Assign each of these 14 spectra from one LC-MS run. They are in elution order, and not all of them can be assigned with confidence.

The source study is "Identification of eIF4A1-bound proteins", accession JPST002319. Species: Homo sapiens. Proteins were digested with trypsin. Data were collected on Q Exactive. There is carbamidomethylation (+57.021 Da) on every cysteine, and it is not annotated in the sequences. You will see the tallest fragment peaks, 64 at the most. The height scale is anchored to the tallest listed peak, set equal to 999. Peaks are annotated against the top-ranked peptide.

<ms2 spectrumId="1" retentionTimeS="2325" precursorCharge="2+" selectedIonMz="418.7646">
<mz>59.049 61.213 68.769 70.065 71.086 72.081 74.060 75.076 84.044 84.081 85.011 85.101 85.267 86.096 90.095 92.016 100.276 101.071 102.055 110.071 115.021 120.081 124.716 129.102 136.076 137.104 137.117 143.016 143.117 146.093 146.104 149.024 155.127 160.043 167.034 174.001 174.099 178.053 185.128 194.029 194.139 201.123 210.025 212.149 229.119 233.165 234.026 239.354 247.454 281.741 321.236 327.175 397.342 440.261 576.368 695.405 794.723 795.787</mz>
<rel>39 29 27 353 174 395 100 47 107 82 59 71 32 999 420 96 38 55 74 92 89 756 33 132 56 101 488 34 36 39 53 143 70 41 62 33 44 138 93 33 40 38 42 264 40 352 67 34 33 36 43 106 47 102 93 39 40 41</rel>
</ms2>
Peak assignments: 155.127 y1; 212.149 y2; 327.175 y3; 440.261 y4; 576.368 y5; 137.117 y1-H2O; 194.139 y2-H2O; 233.165 a2; 86.096 imm. L/I; 120.081 imm. F
Rank 1: FIK(+8.01)IDGK(+8.01) 0.35; FLK(+8.01)IDGK(+8.01) 0.35
These differ only by I and L, which have the same mass.

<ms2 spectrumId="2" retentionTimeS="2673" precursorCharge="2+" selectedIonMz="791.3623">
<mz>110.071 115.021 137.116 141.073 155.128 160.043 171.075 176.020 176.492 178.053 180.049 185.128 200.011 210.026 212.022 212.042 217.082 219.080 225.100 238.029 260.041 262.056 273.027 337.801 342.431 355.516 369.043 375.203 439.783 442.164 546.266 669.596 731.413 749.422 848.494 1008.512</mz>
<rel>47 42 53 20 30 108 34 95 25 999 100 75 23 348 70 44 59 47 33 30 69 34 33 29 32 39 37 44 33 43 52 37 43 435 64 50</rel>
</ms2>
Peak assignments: 185.128 y1; 749.422 y6; 848.494 y7; 1008.512 y8; 217.082 b2; 731.413 y6-H2O; 442.164 b4-H2O
Rank 1: SEDQNCVPPLQER(+10.01) 0.80

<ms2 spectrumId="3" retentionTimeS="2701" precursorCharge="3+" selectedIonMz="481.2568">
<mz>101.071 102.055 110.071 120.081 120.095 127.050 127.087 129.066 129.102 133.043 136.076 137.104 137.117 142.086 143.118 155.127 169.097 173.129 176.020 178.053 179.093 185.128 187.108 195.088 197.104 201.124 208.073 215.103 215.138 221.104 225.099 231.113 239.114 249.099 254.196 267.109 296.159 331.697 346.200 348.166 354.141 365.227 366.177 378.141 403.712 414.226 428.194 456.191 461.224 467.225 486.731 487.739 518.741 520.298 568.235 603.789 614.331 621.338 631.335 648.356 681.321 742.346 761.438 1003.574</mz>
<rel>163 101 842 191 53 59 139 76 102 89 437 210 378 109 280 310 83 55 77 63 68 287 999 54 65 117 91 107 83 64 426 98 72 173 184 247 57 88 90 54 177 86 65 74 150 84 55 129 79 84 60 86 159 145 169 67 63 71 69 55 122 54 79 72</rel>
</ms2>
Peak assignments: 155.127 y1; 254.196 y2; 520.298 y4; 648.356 y5; 761.438 y6; 1003.574 y8; 614.331 y10 2+; 215.103 b2; 568.235 b5; 681.321 b6; 137.117 y1-H2O; 365.227 y3-H2O; 631.335 y5-NH3; 187.108 a2; 348.166 int(HEV-H2O); 354.141 int(SHE); 366.177 int(HEV); 467.225 int(SHEI); 101.071 imm. Q; 102.055 imm. E; 110.071 imm. H
Rank 1: DVSHEIIQHEVK(+8.01) 0.99

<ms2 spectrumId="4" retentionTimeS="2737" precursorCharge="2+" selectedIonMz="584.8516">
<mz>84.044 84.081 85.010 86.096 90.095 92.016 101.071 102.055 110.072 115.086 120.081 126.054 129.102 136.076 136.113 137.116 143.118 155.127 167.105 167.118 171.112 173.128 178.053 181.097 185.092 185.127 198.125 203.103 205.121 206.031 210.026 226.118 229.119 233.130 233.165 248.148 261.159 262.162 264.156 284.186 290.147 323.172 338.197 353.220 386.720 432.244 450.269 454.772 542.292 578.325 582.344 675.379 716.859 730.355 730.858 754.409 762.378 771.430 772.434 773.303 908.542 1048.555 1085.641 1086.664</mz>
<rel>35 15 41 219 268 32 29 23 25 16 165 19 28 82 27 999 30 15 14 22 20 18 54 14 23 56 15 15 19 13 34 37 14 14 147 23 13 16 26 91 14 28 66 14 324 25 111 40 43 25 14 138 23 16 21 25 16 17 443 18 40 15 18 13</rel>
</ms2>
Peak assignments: 185.127 y1; 353.220 y3; 450.269 y4; 578.325 y5; 675.379 y6; 338.197 y6 2+; 772.434 y7; 386.720 y7 2+; 908.542 y8; 454.772 y8 2+; 261.159 b2; 167.118 y1-H2O; 233.165 a2; 198.125 int(PQ-CO); 226.118 int(PQ); 284.186 int(FK(+8.01)); 323.172 int(PPQ); 84.044 imm. Q-NH3; 86.096 imm. L/I; 101.071 imm. Q; 120.081 imm. F
Rank 1: LFK(+8.01)PPQPPAR(+10.01) 0.99

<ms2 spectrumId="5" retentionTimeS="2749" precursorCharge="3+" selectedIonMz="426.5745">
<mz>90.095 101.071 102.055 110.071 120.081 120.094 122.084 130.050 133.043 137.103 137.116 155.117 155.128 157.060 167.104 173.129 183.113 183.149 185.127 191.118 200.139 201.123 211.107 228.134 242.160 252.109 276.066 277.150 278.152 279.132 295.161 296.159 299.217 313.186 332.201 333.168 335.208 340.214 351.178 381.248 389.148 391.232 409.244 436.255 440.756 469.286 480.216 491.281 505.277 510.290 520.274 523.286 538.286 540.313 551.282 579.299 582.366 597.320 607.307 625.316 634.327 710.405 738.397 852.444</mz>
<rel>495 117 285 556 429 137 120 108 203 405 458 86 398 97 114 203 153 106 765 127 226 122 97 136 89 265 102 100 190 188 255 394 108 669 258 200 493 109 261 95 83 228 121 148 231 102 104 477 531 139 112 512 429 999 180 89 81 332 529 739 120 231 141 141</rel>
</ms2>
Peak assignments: 185.127 y1; 313.186 y2; 540.313 y4; 296.159 b2; 409.244 b3; 538.286 b4; 625.316 b5; 738.397 b6; 852.444 b7; 523.286 y4-NH3; 278.152 b2-H2O; 279.132 b2-NH3; 391.232 b3-H2O; 520.274 b4-H2O; 607.307 b5-H2O; 102.055 a1; 381.248 a3; 510.290 a4; 597.320 a5; 710.405 a6; 101.071 imm. Q
Rank 1: ER(+10.01)LESLNIQR(+10.01) 0.99

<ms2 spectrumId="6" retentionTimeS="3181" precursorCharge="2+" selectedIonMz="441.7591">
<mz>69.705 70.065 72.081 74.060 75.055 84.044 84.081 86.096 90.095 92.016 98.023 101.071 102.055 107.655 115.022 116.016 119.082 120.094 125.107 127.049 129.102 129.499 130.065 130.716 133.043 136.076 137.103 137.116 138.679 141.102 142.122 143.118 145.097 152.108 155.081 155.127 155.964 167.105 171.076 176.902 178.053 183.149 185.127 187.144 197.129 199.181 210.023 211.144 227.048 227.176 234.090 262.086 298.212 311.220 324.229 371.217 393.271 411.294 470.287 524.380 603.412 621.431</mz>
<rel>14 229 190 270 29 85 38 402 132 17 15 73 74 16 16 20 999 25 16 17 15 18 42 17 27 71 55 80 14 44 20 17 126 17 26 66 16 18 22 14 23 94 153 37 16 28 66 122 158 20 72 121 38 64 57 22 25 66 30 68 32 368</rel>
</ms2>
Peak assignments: 185.127 y1; 298.212 y2; 411.294 y3; 524.380 y4; 621.431 y5; 311.220 y5 2+; 262.086 b2; 74.060 a1; 234.090 a2; 324.229 int(PLL); 70.065 imm. P; 86.096 imm. L/I; 133.043 imm. C(cam)
Rank 1: TCPLLLR(+10.01) 0.99

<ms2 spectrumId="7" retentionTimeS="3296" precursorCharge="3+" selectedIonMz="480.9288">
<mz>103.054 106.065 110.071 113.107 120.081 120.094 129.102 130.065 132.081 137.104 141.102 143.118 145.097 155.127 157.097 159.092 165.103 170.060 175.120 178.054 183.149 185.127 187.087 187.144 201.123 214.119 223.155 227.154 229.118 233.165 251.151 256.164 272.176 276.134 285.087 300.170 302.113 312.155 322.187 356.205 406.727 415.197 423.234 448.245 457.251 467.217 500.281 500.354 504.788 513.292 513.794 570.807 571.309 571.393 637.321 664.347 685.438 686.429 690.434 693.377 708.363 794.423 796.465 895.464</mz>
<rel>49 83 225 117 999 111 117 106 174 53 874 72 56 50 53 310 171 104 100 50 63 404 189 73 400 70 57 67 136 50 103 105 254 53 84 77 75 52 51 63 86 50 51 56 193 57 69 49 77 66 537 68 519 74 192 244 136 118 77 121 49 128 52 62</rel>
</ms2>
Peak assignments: 185.127 y1; 356.205 y6 2+; 406.727 y7 2+; 457.251 y8 2+; 513.794 y9 2+; 571.309 y10 2+; 664.347 y11 2+; 300.170 b2; 415.197 b3; 448.245 y8-H2O 2+; 504.788 y9-H2O 2+; 272.176 a2; 159.092 imm. W
Rank 1: LWDLTTGTTTR(+10.01)R(+10.01) 0.99

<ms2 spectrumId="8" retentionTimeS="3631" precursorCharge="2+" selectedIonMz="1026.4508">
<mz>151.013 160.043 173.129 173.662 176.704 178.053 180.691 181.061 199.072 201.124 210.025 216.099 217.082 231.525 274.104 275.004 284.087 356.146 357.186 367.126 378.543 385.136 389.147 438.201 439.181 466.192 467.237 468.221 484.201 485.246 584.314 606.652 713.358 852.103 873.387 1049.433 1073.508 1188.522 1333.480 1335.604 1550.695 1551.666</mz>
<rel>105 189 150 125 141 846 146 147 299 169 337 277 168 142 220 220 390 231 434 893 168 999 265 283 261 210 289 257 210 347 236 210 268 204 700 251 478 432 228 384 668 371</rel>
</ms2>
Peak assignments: 357.186 y3; 485.246 y4; 584.314 y5; 713.358 y6; 873.387 y7; 1073.508 y9; 1188.522 y10; 1335.604 y11; 1550.695 y13; 467.237 y4-H2O; 468.221 y4-NH3; 284.087 b3-H2O; 385.136 b4-H2O; 484.201 b5-H2O; 274.104 a3; 173.129 int(TV-CO); 199.072 int(DT-H2O); 201.124 int(TV); 216.099 int(SQ); 217.082 int(DT)
Rank 1: EGDTVSQFDSICEVQSDK(+8.01) 0.99

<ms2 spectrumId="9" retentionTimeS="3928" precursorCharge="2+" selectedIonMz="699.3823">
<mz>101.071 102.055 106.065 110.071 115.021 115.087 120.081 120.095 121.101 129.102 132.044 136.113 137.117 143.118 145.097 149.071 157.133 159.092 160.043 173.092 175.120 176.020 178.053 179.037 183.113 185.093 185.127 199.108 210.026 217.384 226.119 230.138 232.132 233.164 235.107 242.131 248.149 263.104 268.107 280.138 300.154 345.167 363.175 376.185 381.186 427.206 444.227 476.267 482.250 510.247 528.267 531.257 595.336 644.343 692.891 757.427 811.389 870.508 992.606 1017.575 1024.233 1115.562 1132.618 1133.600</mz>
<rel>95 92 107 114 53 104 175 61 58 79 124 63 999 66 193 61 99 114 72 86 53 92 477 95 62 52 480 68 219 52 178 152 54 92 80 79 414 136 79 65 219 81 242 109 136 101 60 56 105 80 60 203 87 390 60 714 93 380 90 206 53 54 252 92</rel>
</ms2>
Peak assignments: 185.127 y1; 444.227 y3; 531.257 y4; 644.343 y5; 757.427 y6; 870.508 y7; 1017.575 y8; 381.186 b3; 248.149 b2-H2O; 363.175 b3-H2O; 510.247 b4-H2O; 102.055 a1; 235.107 int(DF-CO); 263.104 int(DF); 376.185 int(DFI); 120.081 imm. F
Rank 1: EK(+8.01)DFIILSCVR(+10.01) 0.99

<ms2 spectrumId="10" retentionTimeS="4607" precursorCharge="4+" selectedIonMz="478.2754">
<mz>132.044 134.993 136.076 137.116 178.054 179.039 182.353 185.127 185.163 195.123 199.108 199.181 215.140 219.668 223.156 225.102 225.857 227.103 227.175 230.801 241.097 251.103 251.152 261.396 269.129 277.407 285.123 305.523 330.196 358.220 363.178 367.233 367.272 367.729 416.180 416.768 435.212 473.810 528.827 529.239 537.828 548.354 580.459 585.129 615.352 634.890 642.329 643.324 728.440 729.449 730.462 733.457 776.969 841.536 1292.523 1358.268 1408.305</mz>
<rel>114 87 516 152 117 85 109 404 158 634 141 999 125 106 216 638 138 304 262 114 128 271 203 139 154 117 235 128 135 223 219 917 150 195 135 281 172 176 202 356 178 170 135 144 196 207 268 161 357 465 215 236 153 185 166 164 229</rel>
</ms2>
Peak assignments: 185.127 y1; 733.457 y6; 367.233 y6 2+; 416.768 y7 2+; 537.828 y9 2+; 634.890 y11 2+; 529.239 b4; 642.329 b5; 358.220 y6-H2O 2+; 528.827 y9-H2O 2+; 251.103 a2; 136.076 imm. Y
Rank 1: DYLHLPPEIVPATLR(+10.01)R(+10.01) 0.75

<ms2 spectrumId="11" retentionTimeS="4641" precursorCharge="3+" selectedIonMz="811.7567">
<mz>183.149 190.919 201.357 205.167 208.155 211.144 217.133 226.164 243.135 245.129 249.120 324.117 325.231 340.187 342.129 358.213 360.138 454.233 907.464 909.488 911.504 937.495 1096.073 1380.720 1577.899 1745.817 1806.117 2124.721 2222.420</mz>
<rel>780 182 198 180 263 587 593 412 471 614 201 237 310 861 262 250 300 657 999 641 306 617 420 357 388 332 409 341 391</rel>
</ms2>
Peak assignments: 226.164 y2; 325.231 y3; 907.464 y9; 454.233 y9 2+; 909.488 y17 2+; 245.129 b2; 358.213 b3; 208.155 y2-H2O; 217.133 a2; 340.187 int(PLE)
Rank 1: FPLEEPGPR(+10.01)PLPWPPGSDEVAK(+8.01) 0.90

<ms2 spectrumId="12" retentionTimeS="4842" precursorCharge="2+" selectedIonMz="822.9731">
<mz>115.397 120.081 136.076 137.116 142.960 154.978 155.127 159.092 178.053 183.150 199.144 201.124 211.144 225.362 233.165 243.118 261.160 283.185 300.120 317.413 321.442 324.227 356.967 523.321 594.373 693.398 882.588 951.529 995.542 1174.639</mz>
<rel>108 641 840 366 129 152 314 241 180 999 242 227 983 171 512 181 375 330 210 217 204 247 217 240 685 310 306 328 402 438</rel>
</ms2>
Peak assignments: 155.127 y1; 283.185 y3; 594.373 y6; 1174.639 y11; 261.160 b2; 137.116 y1-H2O; 233.165 a2; 324.227 int(PLI); 523.321 int(PLIQA); 120.081 imm. F
Rank 1: LFPLIQAMHPTLAGK(+8.01) 0.75

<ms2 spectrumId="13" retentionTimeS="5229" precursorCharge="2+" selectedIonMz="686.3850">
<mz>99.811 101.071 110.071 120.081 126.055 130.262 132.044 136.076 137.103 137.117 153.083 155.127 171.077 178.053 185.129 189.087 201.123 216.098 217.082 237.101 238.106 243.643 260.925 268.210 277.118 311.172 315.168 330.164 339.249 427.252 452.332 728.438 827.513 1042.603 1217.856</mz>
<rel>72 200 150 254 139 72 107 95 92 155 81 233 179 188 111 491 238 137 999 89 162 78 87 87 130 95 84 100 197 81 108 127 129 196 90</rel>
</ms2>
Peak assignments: 155.127 y1; 268.210 y2; 339.249 y3; 452.332 y4; 728.438 y6; 827.513 y7; 1042.603 y9; 217.082 b2; 330.164 b3; 137.117 y1-H2O; 189.087 a2; 185.129 int(IA); 201.123 int(IS); 216.098 int(SQ); 277.118 int(FE); 315.168 int(SQV); 427.252 int(EIAL); 101.071 imm. Q; 120.081 imm. F
Rank 1: SEISQVFEIALK(+8.01) 0.99

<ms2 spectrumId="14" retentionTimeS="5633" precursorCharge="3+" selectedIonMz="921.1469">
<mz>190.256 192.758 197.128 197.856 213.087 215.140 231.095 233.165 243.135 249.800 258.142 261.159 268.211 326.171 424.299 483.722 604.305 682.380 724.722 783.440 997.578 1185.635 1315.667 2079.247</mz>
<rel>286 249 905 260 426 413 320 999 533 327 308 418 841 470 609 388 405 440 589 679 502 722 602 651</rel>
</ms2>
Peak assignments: 268.211 y2; 424.299 y4; 682.380 y6; 783.440 y7; 997.578 y9; 1185.635 y11; 261.159 b2; 1315.667 y24-H2O 2+; 233.165 a2; 197.128 int(PV); 213.087 int(ET-H2O); 215.140 int(TL); 231.095 int(ET); 243.135 int(IE)
Rank 1: IFTDLQSEGFPVIETSTLTEEGVIK(+8.01) 0.90